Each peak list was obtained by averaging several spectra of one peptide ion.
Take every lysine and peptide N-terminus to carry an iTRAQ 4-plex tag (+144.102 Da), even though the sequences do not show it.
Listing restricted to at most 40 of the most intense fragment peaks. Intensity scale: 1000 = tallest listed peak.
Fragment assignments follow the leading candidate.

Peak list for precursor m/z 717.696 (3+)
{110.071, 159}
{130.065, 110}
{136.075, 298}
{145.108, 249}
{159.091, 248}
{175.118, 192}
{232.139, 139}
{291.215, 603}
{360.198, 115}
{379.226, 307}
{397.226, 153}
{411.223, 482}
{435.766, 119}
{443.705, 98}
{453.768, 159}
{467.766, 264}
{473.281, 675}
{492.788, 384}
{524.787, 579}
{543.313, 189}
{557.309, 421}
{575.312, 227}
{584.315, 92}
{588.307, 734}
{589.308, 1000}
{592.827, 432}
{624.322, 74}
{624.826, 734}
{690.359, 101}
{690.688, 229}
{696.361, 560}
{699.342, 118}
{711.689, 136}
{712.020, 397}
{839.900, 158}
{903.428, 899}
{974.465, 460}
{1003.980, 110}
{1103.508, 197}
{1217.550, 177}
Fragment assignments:
y1	175.12
y2	232.14
y3	360.20
y4	473.28
y5	588.31
y7	903.43
y8	974.47
y9	1103.51
y10	1217.55
b4^2+	411.22
b5^2+	467.77
b6^2+	524.79
b7^2+	589.31
b8^2+	624.83
b11^2+	839.90
y6-18	699.34
y7-17^2+	443.71
p-64^3+	696.36
p-18^3+	711.69
p-17^3+	712.02
immonium W	159.09
cleaved tag	145.11
Proposed peptide: QKM[Oxidation]ELNEAWEDLQGR (99%)
Theoretical neutral mass: 2150.0670 Da | Share of listed intensity explained: 67%

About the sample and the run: The sample was obtained from Plasmodium falciparum. These are HCD spectra.